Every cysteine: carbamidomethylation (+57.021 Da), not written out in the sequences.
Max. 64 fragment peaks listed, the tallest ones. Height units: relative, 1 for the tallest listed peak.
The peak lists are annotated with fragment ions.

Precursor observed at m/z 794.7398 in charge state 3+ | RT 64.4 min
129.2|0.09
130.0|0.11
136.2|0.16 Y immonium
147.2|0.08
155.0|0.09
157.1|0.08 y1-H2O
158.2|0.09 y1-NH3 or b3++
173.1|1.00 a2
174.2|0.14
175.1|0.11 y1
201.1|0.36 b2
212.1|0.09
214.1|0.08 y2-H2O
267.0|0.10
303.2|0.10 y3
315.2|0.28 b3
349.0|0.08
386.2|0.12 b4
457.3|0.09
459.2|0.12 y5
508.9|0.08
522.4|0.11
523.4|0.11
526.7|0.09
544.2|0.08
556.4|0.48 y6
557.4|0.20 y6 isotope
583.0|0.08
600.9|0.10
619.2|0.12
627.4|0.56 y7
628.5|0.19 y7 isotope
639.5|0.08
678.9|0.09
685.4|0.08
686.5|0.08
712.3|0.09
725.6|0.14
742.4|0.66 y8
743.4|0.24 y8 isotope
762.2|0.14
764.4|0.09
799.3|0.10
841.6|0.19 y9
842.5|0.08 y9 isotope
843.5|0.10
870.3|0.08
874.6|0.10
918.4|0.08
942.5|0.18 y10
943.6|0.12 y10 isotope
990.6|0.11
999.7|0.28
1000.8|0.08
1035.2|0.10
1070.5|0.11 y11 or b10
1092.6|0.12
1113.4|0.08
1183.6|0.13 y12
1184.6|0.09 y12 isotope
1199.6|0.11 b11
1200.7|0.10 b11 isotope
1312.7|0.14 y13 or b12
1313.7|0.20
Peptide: TVNAYAAEHLEIQTVDAPGVAGR
Reliability: 99%
Close rivals: nothing close
Chemical formula: C103H164N30O35
Monoisotopic mass: 2381.1975 Da
Precursor mass error: +0.0 ppm
Intensity explained: 61%
Source protein: Histidinol dehydrogenase (hisD, A0QX81)
Position in protein: 335-357
Taxon: Mycolicibacterium smegmatis
Order not shown by the fragments: T1-V2, Y5-E11, I12-Q13, G19-V20, A21-G22

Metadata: Organism of origin: Mycolicibacterium smegmatis. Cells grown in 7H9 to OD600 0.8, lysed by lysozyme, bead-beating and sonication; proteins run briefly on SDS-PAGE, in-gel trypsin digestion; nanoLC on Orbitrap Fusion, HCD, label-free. Recorded for this sample: material: whole cells; medium: Middlebrook 7H9; time: mid-exponential phase (OD600 0.8); genotype: nagA deletion mutant. Protease: trypsin. Data acquired on Orbitrap Fusion. Low-resolution MS/MS; allow 0.5 m/z on fragment masses.